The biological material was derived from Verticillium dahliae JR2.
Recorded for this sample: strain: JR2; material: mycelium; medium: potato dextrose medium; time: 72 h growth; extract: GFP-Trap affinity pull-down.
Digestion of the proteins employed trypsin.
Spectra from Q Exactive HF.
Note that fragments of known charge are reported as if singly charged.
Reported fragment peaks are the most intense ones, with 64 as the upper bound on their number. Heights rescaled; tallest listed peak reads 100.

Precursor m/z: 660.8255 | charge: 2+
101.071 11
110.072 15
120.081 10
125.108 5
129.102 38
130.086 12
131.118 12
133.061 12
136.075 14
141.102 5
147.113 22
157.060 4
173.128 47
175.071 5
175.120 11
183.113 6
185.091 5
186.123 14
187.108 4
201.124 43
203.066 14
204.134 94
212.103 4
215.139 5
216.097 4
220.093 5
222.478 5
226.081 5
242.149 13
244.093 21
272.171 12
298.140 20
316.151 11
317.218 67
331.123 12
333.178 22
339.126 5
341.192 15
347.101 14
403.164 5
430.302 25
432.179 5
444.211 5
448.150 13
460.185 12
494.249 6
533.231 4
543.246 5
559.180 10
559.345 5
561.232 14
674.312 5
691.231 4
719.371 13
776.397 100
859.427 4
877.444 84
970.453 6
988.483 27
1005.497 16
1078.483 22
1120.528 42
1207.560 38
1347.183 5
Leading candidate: LSDQTGC[+57.0215]EILGK [very strong, 99%]
Mods: carbamidomethylation on C7
Formula: C54H93N15O21S
Backbone bonds with an ion: 11 of 11
Source protein: Cysteine synthase 1 (BJF96_g3152, A0A2J8C8U2)
Position in protein: 52-63
Organism: Verticillium dahliae
Neutral mass: 1319.636 Da
Peak identities: 101.071 [imm Q], 129.102 [y(1)-H2O], 130.086 [y(1)-NH3], 147.113 [y(1)], 173.128 [a(2)], 175.071 [int(SD-CO)], 183.113 [b(2)-H2O], 186.123 [y(2)-H2O], 187.108 [y(2)-NH3], 201.124 [b(2)], 203.066 [int(SD)], 204.134 [y(2)], 216.097 [int(DQ-CO)], 244.093 [int(DQ)], 298.140 [b(3)-H2O], 316.151 [b(3)], 317.218 [y(3)], 331.123 [int(SDQ)], 347.101 [int(GC[+57.0215]E)], 403.164 [int(C[+57.0215]EI)], 430.302 [y(4)], 444.211 [b(4)], 448.150 [int(TGC[+57.0215]E)], 460.185 [int(GC[+57.0215]EI)], 494.249 [y(9)-H2O++], 559.345 [y(5)], 719.371 [y(6)], 776.397 [y(7)], 859.427 [y(8)-H2O], 877.444 [y(8)], 988.483 [y(9)-NH3], 1005.497 [y(9)], 1120.528 [y(10)], 1207.560 [y(11)]